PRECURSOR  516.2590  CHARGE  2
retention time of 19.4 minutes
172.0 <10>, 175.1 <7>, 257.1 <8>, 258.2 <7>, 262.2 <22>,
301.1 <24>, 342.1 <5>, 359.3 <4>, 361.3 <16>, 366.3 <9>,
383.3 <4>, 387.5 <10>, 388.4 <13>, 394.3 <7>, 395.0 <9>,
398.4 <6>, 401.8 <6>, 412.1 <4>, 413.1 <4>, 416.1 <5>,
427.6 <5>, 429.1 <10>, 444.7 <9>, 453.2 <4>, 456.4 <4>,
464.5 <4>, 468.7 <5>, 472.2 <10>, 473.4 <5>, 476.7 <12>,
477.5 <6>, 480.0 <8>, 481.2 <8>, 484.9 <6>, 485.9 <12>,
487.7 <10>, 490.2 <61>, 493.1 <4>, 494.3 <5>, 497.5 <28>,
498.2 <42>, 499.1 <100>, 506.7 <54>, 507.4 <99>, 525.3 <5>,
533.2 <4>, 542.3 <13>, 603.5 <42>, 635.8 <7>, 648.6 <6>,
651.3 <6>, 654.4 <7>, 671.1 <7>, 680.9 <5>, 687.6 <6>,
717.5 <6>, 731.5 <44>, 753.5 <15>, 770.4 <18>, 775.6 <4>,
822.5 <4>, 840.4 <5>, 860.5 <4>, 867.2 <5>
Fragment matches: none
Best hit: unidentified

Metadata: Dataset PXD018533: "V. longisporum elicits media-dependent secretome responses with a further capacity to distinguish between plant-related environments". Species sampled: Verticillium longisporum. Conditions of this sample: strain: Vl43; material: culture supernatant (exoproteome); medium: simulated xylem medium; time: 4 days in test medium after 4 days pre-culture. Protein digestion was performed with trypsin. Instrument and fragmentation method: LTQ Orbitrap Velos, CID. MS2 resolution: low (0.5 m/z tolerance).